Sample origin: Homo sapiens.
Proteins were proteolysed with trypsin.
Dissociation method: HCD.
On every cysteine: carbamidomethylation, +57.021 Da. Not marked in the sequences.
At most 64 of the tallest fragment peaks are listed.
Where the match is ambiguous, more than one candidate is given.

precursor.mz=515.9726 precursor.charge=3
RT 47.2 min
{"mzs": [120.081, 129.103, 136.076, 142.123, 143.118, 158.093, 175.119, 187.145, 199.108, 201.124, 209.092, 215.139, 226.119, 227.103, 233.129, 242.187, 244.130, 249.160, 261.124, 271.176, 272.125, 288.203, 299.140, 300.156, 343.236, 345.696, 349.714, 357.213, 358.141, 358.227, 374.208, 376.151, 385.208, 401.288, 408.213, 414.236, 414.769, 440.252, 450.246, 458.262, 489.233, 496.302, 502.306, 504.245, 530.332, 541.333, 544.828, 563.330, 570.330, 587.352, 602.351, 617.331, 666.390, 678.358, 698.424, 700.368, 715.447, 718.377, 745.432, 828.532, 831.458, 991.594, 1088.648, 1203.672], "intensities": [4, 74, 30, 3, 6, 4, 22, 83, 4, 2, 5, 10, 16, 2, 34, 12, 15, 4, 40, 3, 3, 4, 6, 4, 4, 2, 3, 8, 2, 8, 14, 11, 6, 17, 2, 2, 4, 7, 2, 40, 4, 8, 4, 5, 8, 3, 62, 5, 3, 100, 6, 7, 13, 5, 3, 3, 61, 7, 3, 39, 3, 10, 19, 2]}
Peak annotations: 175.119 (y1 +R), 288.203 (y2 +L), 401.288 (y3 +L), 530.332 (y4 +E), 587.352 (y5 +G), 715.447 (y6 +K), 358.227 (y6++), 828.532 (y7 +L), 414.769 (y7++), 991.594 (y8 +Y), 496.302 (y8++), 1088.648 (y9 +P), 544.828 (y9++), 1203.672 (y10 +D), 666.390 (y11++ +K), 215.139 (b2 +TL), 343.236 (b3 +K), 458.262 (b4 +D), 718.377 (b6 +PY), 831.458 (b7 +L), 158.093 (y1-NH3), 271.176 (y2-NH3), 570.330 (y5-NH3), 698.424 (y6-NH3), 349.714 (y6-NH3++), 440.252 (b4-H2O), 700.368 (b6-H2O), 187.145 (a2), 233.129 (int PY-CO), 242.187 (int LK), 244.130 (int KD), 261.124 (int PY), 300.156 (int GEL), 357.213 (int LKD), 374.208 (int PYL), 376.151 (int DPY), 489.233 (int DPYL), 502.306 (int PYLK), 504.245 (int KDPY), 136.076 (imm Y)
Sequences that fit: {"TLKDPYLKGELLR": "99%"}
PTMs: none
Chemical formula: C71H120N18O20
Precursor error: +2.2 ppm
Matched intensity: 81%
Protein: Nuclear RNA export factor 2 (NXF2, Q9GZY0)
Protein's organism: Homo sapiens
Precursor neutral mass: 1544.896 Da